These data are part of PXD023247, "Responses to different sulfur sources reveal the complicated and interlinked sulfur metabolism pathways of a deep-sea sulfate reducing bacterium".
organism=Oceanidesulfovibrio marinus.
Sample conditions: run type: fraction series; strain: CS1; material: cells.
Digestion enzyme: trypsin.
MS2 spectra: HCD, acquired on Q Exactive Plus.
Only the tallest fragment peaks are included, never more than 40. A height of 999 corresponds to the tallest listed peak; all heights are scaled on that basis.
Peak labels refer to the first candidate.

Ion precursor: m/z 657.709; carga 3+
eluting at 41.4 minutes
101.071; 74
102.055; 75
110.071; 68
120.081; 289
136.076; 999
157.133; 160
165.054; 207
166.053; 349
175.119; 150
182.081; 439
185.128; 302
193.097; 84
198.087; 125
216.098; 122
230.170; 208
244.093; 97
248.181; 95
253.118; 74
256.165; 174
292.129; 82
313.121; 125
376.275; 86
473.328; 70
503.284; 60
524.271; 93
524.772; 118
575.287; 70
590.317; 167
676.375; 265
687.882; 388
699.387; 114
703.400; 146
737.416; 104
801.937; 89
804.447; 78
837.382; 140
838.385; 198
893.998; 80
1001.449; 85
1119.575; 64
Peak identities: 687.88: y10++ | 185.13: b2 | 120.08: imm. F | 676.38: y6 | 230.17: intact tag | 256.17: b3 | 157.13: a2 | 175.12: y1 | 699.39: int PEK[+229.1629]D | 737.42: y11++ | 801.94: y12++ | 292.13: int FGS | 894.00: y14++ | 102.06: imm. E
Best match: IAALEVPEK[+229.1629]DPLFGSR
P(correct): 0.90
Modified residues: a TMT 6/10/11-plex tag on K9
Elemental formula: C87[13C]4H148N21[15N]O26
Matched intensity: 37%
Bond coverage: 7 of 15
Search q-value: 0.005
From protein: Cupin type-1 domain-containing protein (DQK91_07565, A0A6P1ZKG4)
Protein positions: 158-173
Precursor neutral mass: 1970.105 Da
Order not shown by the fragments: I1-A2, P7-D10, P11-S15